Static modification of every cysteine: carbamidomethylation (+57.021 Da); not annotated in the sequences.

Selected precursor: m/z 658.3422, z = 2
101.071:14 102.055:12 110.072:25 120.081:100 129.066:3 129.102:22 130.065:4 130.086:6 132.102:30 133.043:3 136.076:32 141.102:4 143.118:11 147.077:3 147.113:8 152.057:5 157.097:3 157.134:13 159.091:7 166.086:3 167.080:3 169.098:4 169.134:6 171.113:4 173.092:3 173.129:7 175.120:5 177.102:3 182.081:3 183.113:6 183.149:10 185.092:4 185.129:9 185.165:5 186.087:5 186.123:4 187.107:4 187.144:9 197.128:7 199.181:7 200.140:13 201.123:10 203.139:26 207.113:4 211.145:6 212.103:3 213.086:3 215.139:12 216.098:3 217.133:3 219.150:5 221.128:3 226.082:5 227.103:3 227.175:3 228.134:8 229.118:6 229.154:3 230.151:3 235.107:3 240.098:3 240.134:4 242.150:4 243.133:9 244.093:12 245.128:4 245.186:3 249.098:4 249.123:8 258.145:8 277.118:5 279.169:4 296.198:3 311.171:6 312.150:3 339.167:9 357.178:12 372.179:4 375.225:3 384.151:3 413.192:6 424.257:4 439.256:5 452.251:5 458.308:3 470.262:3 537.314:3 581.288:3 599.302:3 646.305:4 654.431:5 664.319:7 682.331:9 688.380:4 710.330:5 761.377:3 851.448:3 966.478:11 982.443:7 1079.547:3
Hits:
* ENLLEEQGSIAL, confident
Mods: none
Molecular formula: C56H94N14O22
Calculated mass: 1314.6667 Da
Precursor mass error: +2.4 ppm
Intensity explained: 21%
Bond coverage: 6 of 11
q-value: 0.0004
Measured neutral mass: 1314.670 Da
Order taken from the database: E1-N2, E6-I10
Fragment matches:
101.071  immonium Q
102.055  a1
132.102  y1
185.129  y2-H2O
203.139  y2
216.098  a2
226.082  b2-H2O
244.093  b2
339.167  b3-H2O
357.178  b3
452.251  b4-H2O
470.262  b4
581.288  b5-H2O
599.302  b5
710.330  b6-H2O
982.443  b9-H2O

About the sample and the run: Species sampled: Mus musculus. Sample conditions: strain: NOD; material: pancreatic islets. Proteins were subjected to digestion with trypsin. What were the spectra measured on? timsTOF. Fragment peaks have been charge-reduced to 1+ wherever their charge could be determined.